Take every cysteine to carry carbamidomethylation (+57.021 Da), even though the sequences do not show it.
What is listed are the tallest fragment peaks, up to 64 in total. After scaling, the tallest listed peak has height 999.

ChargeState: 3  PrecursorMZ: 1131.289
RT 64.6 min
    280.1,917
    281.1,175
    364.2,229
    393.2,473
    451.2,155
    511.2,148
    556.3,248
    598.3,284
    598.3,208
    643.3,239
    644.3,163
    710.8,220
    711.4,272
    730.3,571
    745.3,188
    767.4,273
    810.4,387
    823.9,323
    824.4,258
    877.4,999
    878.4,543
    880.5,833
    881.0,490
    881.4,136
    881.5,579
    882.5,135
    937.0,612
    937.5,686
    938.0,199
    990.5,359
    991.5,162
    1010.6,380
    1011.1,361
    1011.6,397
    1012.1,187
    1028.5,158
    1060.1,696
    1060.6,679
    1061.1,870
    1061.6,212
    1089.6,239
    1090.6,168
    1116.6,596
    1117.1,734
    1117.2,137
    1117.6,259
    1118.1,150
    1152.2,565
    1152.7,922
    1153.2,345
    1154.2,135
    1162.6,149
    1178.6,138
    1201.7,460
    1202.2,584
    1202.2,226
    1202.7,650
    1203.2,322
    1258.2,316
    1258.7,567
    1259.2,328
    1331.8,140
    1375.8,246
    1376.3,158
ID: TVELNRTSLYWGLLLIFVLAVLFSSYIFN [0.99]
Modified residues: none; Elemental formula: C166H251N35O41; Monoisotopic mass: 3390.8632 Da; Explained intensity: 46%; Bond coverage: 17 of 28; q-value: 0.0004; Protein: Photosystem II reaction center protein L (psbL, P12228); Protein positions: 10-38; Observed mass: 3390.845 Da
Ion assignments:
    280.1,917 (y_2)
    281.1,175 (?)
    364.2,229 (?)
    393.2,473 (y_3)
    451.2,155 (b_8(2+))
    511.2,148 (?)
    556.3,248 (y_4)
    598.3,284 (?)
    598.3,208 (?)
    643.3,239 (y_5)
    644.3,163 (?)
    710.8,220 (?)
    711.4,272 (b_12(2+))
    730.3,571 (y_6)
    745.3,188 (?)
    767.4,273 (b_13(2+))
    810.4,387 (?)
    823.9,323 (b_14(2+))
    824.4,258 (?)
    877.4,999 (y_7)
    878.4,543 (y_7 M+1)
    880.5,833 (b_15(2+))
    881.0,490 (?)
    881.4,136 (?)
    881.5,579 (?)
    882.5,135 (?)
    937.0,612 (?)
    937.5,686 (b_16(2+))
    938.0,199 (?)
    990.5,359 (y_8)
    991.5,162 (y_8 M+1)
    1010.6,380 (b_17(2+))
    1011.1,361 (?)
    1011.6,397 (?)
    1012.1,187 (?)
    1028.5,158 (?)
    1060.1,696 (b_18(2+))
    1060.6,679 (?)
    1061.1,870 (?)
    1061.6,212 (?)
    1089.6,239 (y_9)
    1090.6,168 (y_9 M+1)
    1116.6,596 (?)
    1117.1,734 (b_19(2+))
    1117.2,137 (?)
    1117.6,259 (?)
    1118.1,150 (?)
    1152.2,565 (b_20(2+))
    1152.7,922 (?)
    1153.2,345 (?)
    1154.2,135 (?)
    1162.6,149 (?)
    1178.6,138 (?)
    1201.7,460 (b_21(2+))
    1202.2,584 (?)
    1202.2,226 (?)
    1202.7,650 (?)
    1203.2,322 (?)
    1258.2,316 (?)
    1258.7,567 (b_22(2+))
    1259.2,328 (?)
    1331.8,140 (b_23(2+))
    1375.8,246 (?)
    1376.3,158 (?)

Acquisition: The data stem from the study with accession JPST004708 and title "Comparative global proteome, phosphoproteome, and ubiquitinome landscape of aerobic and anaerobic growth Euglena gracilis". Biological source: Euglena gracilis. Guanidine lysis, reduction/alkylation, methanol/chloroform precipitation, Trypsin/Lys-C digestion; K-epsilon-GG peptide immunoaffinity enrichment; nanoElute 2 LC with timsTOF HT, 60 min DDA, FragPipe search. The sample: strain: NIES-48; material: cells; treatment: aerobic; medium: nitrogen-free modified Cramer-Myers medium pH 3.5; extract: K-epsilon-GG ubiquitin remnant peptide enrichment; method: timsTOF HT, 60 min gradient, DDA. Proteolysis: trypsin. Fragment m/z values are accurate only to about 0.5.